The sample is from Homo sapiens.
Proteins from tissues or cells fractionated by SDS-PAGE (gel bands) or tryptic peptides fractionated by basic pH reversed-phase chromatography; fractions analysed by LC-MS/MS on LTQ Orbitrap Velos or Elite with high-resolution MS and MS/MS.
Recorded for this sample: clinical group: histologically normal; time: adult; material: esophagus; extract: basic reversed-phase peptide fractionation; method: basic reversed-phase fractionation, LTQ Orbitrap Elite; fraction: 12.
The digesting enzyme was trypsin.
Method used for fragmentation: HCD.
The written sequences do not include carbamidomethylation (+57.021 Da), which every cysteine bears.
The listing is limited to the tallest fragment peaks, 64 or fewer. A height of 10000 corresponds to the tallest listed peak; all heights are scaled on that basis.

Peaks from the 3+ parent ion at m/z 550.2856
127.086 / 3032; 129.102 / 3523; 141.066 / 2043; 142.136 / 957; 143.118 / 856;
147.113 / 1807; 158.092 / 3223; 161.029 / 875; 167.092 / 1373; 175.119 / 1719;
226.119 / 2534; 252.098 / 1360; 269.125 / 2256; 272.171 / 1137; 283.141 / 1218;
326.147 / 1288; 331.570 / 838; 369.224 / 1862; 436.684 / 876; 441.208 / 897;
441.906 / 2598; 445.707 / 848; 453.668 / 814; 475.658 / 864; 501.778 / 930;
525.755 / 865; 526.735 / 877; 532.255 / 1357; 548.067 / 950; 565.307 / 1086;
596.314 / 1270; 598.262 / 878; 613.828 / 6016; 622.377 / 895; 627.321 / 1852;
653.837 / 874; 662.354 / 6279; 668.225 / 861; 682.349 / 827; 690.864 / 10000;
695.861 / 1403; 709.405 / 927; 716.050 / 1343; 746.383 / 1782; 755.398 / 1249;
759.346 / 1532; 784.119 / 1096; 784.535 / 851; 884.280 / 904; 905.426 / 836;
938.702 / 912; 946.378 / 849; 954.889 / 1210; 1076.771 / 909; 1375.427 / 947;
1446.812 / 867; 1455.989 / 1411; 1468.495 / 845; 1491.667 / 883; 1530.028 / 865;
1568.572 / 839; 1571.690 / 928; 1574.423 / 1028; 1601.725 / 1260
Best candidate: [Carbamyl]-PQGPPQQGGHPRPPR
Match confidence: 0.99
Modified residues: carbamylation on the N-terminus | Elemental formula: C70H109N27O20 | Theoretical neutral mass: 1647.8342 Da | Precursor error: +0.5 ppm | Share of listed intensity explained: 50% | Cleavages seen: 9 of 14 | Precursor neutral mass: 1647.835 Da | Order not fixed by the main ion series: Q6-H10, P11-R12
Peak identities: {"y13++": 690.864, "y12++": 662.354, "y11++": 613.828, "y1-NH3+": 158.092, "y12+++": 441.906, "PQ internal": 226.119, "b2+": 269.125, "b1+": 141.066, "y3+": 369.224, "y14-NH3++": 746.383, "y1+": 175.119, "b7-NH3+": 759.346, "b2-NH3+": 252.098, "b3+": 326.147, "QGP internal": 283.141, "y2+": 272.171, "y10++": 565.307, "y5+": 622.377, "y12-NH3++": 653.837, "y13-NH3++": 682.349}